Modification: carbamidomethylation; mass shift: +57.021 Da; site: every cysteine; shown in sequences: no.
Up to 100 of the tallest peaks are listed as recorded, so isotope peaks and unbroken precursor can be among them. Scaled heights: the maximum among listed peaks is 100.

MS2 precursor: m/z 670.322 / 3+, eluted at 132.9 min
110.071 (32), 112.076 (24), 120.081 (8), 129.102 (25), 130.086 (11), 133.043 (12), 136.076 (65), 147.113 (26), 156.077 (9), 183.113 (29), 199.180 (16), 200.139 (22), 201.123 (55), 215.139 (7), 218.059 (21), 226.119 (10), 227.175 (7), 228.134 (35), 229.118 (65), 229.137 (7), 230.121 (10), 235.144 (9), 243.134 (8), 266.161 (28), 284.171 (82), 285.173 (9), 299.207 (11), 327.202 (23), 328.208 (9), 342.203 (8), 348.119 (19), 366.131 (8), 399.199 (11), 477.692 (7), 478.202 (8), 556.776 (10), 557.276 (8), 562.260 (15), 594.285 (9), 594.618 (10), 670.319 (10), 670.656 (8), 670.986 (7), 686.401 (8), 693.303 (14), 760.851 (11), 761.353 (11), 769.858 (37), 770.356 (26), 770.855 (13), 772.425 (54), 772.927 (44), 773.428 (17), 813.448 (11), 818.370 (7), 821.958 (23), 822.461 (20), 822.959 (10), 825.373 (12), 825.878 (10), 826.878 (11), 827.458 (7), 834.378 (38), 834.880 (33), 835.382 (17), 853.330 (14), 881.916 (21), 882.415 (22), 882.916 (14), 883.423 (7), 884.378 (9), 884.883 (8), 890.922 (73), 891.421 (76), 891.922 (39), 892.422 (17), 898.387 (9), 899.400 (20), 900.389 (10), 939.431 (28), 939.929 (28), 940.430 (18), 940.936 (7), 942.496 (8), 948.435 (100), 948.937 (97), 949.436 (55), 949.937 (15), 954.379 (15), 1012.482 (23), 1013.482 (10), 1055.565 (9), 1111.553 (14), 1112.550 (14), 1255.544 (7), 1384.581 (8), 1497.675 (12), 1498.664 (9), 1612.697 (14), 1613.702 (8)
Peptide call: IDLEVRSLETCMYDHK
Estimated probability: 99%
Calculated mass: 2007.9394 Da | Explained intensity: 68% | Cleavages seen: 12 of 15 | Protein match: Cytoplasmic dynein 1 heavy chain 1 (DYNC1H1, Q14204) | Taxon: Homo sapiens | Observed mass: 2007.944 Da | Residues whose order the peaks leave open: V5-S7, L8-E9
Ions assigned: {"147.11": "y1", "284.17": "y2", "399.20": "y3", "562.26": "y4", "693.30": "y5", "853.33": "y6", "954.38": "y7", "477.69": "y7++", "769.86": "y12++", "834.38": "y13++", "890.92": "y14++", "594.29": "y14+++", "948.44": "y15++", "229.12": "b2", "342.20": "b3", "813.45": "b7", "1055.57": "b9", "129.10": "y1-H2O", "130.09": "y1-NH3", "266.16": "y2-H2O", "760.85": "y12-H2O++", "825.37": "y13-H2O++", "881.92": "y14-H2O++", "939.43": "y15-H2O++", "201.12": "a2", "670.32": "p+++", "215.14": "LE-CO internal", "243.13": "LE internal", "110.07": "H immonium", "133.04": "C(cam) immonium", "136.08": "Y immonium", "230.12": "b2 13C", "285.17": "y2 13C", "594.62": "y14+++ 13C", "670.66": "p+++ 13C", "670.99": "p+++ 13C2", "761.35": "y12-H2O++ 13C", "770.36": "y12++ 13C", "770.86": "y12++ 13C2", "825.88": "y13-H2O++ 13C", "834.88": "y13++ 13C", "835.38": "y13++ 13C2", "882.42": "y14-H2O++ 13C", "882.92": "y14-H2O++ 13C2", "883.42": "y14-H2O++ 13C3", "891.42": "y14++ 13C", "891.92": "y14++ 13C2", "892.42": "y14++ 13C3", "939.93": "y15-H2O++ 13C", "940.43": "y15-H2O++ 13C2", "940.94": "y15-H2O++ 13C3", "948.94": "y15++ 13C", "949.44": "y15++ 13C2", "949.94": "y15++ 13C3"}

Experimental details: Sample: Homo sapiens. The sample: material: colorectal tissue, microdissected cells (FFPE); clinical group: adenoma. Peptides were generated by digestion with trypsin. The data were collected using HCD fragmentation.